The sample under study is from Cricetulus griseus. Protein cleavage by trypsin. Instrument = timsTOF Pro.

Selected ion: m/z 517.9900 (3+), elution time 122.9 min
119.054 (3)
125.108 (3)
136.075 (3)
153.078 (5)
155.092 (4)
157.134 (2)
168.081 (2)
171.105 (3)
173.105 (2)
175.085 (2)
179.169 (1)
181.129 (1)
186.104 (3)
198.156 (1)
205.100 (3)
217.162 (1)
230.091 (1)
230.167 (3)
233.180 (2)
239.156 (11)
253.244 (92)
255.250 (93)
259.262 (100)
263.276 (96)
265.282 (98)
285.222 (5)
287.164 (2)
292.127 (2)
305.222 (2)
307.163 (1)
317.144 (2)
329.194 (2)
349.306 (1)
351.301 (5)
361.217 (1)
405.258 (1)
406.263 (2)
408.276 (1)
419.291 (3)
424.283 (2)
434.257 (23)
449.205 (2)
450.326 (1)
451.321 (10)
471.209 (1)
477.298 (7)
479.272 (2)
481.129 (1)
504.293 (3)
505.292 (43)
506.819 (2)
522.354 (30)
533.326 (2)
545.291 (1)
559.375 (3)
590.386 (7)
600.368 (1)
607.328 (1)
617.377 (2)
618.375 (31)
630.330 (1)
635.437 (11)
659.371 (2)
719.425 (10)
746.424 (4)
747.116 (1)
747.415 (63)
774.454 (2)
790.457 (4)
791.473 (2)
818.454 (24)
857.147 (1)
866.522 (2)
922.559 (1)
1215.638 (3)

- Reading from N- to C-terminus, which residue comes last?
  Lysine (K)

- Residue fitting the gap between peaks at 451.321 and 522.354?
  Gap of 71.033 observed, consistent with residue mass 71.037 for alanine (A).

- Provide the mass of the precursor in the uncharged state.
  M = (m/z − 1.00728) × 3 = 1550.948 Da.

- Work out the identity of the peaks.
  451.321 [y1], 522.354 [y2], 635.437 [y3], 434.257 [b1], 505.292 [b2], 618.375 [b3], 747.415 [b4], 818.454 [b5], 600.368 [b3-H2O], 406.263 [a1], 477.298 [a2], 590.386 [a3], 719.425 [a4], 790.457 [a5]

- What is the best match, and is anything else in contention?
  [TMTpro]-EALEAVLAK[TMTpro]
Confidence: 0.99

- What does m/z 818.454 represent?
  The signal at m/z 818.454 corresponds to b5, namely the first 5 residues (EALEA), charge 1+.

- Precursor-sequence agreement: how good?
  The calculated m/z comes out at 517.9916, for an error of -3.0 ppm.

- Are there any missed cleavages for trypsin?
  Zero missed sites.

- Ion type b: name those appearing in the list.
  b1, b2, b3, b4 and b5.